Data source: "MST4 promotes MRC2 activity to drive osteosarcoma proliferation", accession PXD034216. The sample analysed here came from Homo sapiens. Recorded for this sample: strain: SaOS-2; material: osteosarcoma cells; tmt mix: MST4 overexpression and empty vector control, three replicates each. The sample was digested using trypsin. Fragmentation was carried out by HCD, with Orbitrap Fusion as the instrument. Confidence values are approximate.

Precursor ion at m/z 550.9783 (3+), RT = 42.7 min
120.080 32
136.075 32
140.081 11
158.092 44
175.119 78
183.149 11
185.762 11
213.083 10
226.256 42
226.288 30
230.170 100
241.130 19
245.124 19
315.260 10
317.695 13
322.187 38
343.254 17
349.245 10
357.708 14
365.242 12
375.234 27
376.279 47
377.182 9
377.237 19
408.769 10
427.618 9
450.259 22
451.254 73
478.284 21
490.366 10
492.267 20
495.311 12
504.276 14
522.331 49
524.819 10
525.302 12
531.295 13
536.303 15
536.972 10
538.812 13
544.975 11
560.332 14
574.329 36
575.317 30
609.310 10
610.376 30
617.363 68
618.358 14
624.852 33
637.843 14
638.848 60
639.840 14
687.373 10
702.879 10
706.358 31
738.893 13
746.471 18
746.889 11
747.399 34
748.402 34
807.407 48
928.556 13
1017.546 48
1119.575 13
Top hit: (tmt)-FTRPLTMAELSR - 99%
Modifications: a TMT 6/10/11-plex tag on the N-terminus; Molecular formula: C70[13C]4H124N19[15N]O20S; Error: +0.3 ppm; Intensity explained: 48%; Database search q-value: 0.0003; Protein match: Protein KTI12 homolog (KTI12, Q96EK9); Location: 309-320; Organism: Homo sapiens; Neutral mass: 1649.913 Da; Order not shown by the fragments: P4-L5, L10-S11
Labelled peaks:
120.080 32 imm F
136.075 32 none
140.081 11 none
158.092 44 y1-NH3
175.119 78 y1
183.149 11 none
185.762 11 none
213.083 10 none
226.256 42 none
226.288 30 none
230.170 100 intact tag
241.130 19 none
245.124 19 y2-NH3
315.260 10 none
317.695 13 b3^2+
322.187 38 none
343.254 17 none
349.245 10 a1
357.708 14 b4-NH3^2+
365.242 12 none
375.234 27 y3
376.279 47 none
377.182 9 none
377.237 19 b1
408.769 10 none
427.618 9 none
450.259 22 none
451.254 73 none
478.284 21 b2
490.366 10 none
492.267 20 none
495.311 12 none
504.276 14 y4
522.331 49 none
524.819 10 none
525.302 12 none
531.295 13 none
536.303 15 none
536.972 10 none
538.812 13 b7^2+
544.975 11 precursor-H2O^3+
560.332 14 none
574.329 36 b8^2+
575.317 30 y5
609.310 10 none
610.376 30 none
617.363 68 b3-NH3
618.358 14 none
624.852 33 none
637.843 14 y11^2+
638.848 60 b9^2+
639.840 14 none
687.373 10 none
702.879 10 none
706.358 31 y6
738.893 13 none
746.471 18 none
746.889 11 none
747.399 34 none
748.402 34 none
807.407 48 y7
928.556 13 b6-NH3
1017.546 48 y9
1119.575 13 none